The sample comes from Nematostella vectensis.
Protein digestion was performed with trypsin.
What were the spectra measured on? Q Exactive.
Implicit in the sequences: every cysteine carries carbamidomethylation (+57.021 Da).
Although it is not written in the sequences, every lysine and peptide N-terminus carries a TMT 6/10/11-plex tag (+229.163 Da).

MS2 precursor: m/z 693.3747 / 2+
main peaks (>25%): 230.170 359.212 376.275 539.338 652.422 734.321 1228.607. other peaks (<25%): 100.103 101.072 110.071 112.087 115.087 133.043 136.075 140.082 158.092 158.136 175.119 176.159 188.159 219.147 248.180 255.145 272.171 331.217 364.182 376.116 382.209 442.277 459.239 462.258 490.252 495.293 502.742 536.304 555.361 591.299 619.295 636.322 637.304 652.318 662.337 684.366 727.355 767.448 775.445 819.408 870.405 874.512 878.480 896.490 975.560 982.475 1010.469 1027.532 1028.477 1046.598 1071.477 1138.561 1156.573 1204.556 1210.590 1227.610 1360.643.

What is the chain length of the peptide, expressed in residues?
A total of 7 residues.

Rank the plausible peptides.
EMEDIYK (confidence 99%)

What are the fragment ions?
mz,ion
734.321,b4
230.170,cleaved tag
652.422,y3
359.212,b1
376.275,y1
539.338,y2
1027.532,y6
331.217,a1
767.448,y4
619.295,b3
1010.469,b6
490.252,b2
896.490,y5
136.075,imm(Y)
684.366,precursor-H2O++
591.299,a3
462.258,a2
376.116,int MED
982.475,a6
878.480,y5-H2O

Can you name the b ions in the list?
b1, b2, b3, b4 and b6.

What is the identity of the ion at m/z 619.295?
m/z 619.295: b3, the first 3 residues (EME), charge 1+.

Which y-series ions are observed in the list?
y1, y2, y3, y4, y5 and y6.